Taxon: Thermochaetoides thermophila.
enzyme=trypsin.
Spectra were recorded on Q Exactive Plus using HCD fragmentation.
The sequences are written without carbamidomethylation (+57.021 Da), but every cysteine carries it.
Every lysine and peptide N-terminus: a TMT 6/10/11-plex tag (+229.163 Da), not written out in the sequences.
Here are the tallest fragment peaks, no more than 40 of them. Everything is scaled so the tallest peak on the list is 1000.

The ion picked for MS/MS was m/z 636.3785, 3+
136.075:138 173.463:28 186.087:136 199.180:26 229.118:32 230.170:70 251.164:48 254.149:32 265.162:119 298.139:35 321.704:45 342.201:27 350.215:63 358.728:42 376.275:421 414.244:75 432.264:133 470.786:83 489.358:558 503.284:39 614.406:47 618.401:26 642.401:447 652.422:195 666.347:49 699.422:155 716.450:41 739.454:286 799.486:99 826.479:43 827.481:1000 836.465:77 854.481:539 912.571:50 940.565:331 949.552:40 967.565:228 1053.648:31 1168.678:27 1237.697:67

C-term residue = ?
Lysine (K).

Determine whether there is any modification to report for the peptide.
No, none to report.

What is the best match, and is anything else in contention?
- TTPIGQIIDSYLK - firm

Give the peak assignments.
827.481 (b_6), 489.358 (y_2), 854.481 (y_5), 642.401 (b_4), 376.275 (y_1), 940.565 (b_7), 739.454 (y_4), 967.565 (y_6), 652.422 (y_3), 699.422 (b_5), 136.075 (imm. Y), 186.087 (internal GQ), 432.264 (b_2), 799.486 (a_6), 836.465 (y_5-H2O), 230.170 (whole tag), 1237.697 (b_10-H2O), 912.571 (a_7), 614.406 (a_4), 949.552 (y_6-H2O), 229.118 (internal ID), 1053.648 (b_8), 1168.678 (b_9), 342.201 (internal IID)

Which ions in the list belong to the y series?
y1, y2, y3, y4, y5 and y6.

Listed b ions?
b2, b4, b5, b6, b7, b8 and b9.

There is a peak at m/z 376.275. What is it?
The annotation at m/z 376.275 is y_1, which stands for the last residue (K), charge 1+.

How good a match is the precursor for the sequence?
The mass error is -2.3 ppm, as the calculated m/z is 636.3800.